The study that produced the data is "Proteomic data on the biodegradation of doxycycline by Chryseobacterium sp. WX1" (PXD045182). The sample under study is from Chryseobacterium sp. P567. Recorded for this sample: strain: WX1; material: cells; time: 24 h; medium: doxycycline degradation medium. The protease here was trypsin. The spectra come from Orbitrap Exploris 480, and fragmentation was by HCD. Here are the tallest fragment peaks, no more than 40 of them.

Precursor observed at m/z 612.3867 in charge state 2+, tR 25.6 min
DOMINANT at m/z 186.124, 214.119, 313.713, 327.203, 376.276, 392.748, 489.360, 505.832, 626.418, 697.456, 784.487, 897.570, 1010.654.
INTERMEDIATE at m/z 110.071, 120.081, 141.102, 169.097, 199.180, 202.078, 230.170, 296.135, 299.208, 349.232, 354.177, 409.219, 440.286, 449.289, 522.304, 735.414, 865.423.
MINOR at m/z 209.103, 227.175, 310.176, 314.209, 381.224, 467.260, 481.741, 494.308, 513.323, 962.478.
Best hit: NVLLSAHLK[+229.1629]
ID confidence: 99%
Not ruled out: none
Theoretical neutral mass: 1222.7600 Da
Mass error: -1.0 ppm
Explained intensity: 89%
Bonds covered: 7 of 8
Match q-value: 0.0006
Neutral mass: 1222.759 Da
Order not fixed by the main ion series: N1-V2
Fragment ions: 376.28: y1 | 489.36: y2 | 626.42: y3 | 697.46: y4 | 349.23: y4(2+) | 784.49: y5 | 392.75: y5(2+) | 897.57: y6 | 449.29: y6(2+) | 1010.65: y7 | 505.83: y7(2+) | 214.12: b2 | 327.20: b3 | 440.29: b4 | 735.41: b7 | 310.18: b3-NH3 | 186.12: a2 | 299.21: a3 | 199.18: internal LL-CO | 209.10: internal AH | 227.18: internal LL | 296.14: internal SAH | 314.21: internal LLS | 409.22: internal LSAH | 110.07: imm. H | 230.17: whole tag